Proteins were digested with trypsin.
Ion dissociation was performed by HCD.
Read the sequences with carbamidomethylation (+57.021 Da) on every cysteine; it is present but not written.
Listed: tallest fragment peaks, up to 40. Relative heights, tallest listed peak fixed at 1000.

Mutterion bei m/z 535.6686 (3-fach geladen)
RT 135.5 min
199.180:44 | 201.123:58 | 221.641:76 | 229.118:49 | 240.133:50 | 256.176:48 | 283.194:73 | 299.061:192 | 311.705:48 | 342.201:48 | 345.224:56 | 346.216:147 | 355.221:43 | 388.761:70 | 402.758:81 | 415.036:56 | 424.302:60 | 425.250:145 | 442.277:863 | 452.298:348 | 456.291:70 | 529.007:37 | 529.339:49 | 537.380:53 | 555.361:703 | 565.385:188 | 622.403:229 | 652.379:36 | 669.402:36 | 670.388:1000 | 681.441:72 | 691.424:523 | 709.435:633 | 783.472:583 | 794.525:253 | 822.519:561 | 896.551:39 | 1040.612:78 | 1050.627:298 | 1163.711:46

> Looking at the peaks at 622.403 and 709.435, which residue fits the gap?
The gap is 87.032, which matches serine (S), residue mass 87.032.

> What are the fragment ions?
y3 +GIR	345.224
y4 +P	442.277
y4 2+	221.641
y5 +L	555.361
y6 +N(+0.98)	670.388
y7 +L	783.472
y8 +L	896.551
y10 +GS	1040.612
b2 +RV	256.176
b4 +PV	452.298
b5 +L	565.385
b5 2+	283.194
b6 +G	622.403
b6 2+	311.705
b7 +S	709.435
b7 2+	355.221
b8 +L	822.519
b10 +LN(+0.98)	1050.627
b11 +L	1163.711
y4-NH3	425.250
b7-H2O	691.424
b7-H2O 2+	346.216
b8-H2O 2+	402.758
a4	424.302
a7	681.441
a8	794.525
int(SL)	201.123
int(LN(+0.98))	229.118
int(LLN(+0.98))	342.201

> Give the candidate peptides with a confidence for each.
RVPVLGSLLN(+0.98)LPGIR
Match confidence: 0.99

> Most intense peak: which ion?
m/z 670.388 is due to y6, that is, the last 6 residues (NLPGIR), charge 1+.

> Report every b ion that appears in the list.
b2, b4, b5, b6, b7, b8, b10 and b11.

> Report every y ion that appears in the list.
y3, y4, y5, y6, y7, y8 and y10.

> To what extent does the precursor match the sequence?
theoretical_mz=535.6664; error=+4.1 ppm.